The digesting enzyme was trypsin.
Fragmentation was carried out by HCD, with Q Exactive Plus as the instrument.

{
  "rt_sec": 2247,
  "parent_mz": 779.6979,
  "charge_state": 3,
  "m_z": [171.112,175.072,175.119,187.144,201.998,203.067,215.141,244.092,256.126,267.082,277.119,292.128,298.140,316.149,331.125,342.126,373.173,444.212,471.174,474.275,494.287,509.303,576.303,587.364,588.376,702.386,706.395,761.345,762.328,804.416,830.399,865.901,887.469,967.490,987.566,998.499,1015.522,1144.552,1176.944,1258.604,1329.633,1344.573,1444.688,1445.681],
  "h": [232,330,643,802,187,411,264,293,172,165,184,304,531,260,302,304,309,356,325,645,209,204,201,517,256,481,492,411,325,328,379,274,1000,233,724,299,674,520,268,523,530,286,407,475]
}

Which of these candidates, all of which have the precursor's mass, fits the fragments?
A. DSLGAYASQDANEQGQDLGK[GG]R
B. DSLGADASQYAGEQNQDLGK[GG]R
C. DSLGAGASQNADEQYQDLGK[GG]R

A (DSLGAYASQDANEQGQDLGK[GG]R). Matched fragment ions of the b and y series: 16 for A, 10 for B and 9 for C.

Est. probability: 0.99
Assigned peaks:
- 171.11: LG internal
- 175.07: a2
- 175.12: y1
- 203.07: b2
- 244.09: QD internal
- 292.13: GAY internal
- 298.14: b3-H2O
- 316.15: b3
- 331.13: SQD internal
- 373.17: b4
- 444.21: b5
- 474.28: y3
- 587.36: y4
- 702.39: y5
- 830.40: y14²⁺
- 865.90: y15²⁺
- 887.47: y7
- 998.50: y8-NH3
- 1015.52: y8
- 1144.55: y9
- 1258.60: y10
- 1329.63: y11
- 1444.69: y12
- 1445.68: y12 13C